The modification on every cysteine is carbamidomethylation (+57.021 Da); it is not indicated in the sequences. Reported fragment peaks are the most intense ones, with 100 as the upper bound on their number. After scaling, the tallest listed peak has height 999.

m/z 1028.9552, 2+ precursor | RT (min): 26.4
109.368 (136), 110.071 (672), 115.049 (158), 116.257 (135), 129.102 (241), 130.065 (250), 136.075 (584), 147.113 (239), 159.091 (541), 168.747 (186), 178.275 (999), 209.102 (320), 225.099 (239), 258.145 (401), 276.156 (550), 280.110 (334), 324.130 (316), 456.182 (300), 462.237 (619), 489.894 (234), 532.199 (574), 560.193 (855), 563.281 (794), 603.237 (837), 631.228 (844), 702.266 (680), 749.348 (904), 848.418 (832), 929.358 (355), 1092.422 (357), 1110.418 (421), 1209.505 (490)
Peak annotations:
y1 147.113
y2 276.156
y3 462.237
y4 563.281
y6 749.348
y7 848.418
b4 560.193
b5 631.228
b6 702.266
b10 1110.418
b11 1209.505
y1-H2O 129.102
y2-H2O 258.145
b9-H2O 929.358
b10-H2O 1092.422
a2 280.110
a4 532.199
a5 603.237
int(HA) 209.102
int(DHA) 324.130
immonium H 110.071
immonium Y 136.075
immonium W 159.091
Leading candidate: CFDHAAGTSYVVGETWEK
P(correct): 99%
Modifications: only the fixed ones; Calculated monoisotopic mass: 2055.8996 Da; Neutral mass: 2055.896 Da

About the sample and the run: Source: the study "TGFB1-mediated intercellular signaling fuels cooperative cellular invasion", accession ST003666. organism=Homo sapiens. The sample: material: conditioned medium; strain: leader subpopulation. Peptides were produced with trypsin as the protease. Acquired on Thermo Orbitrap Fusion Lumos Tribrid with HCD.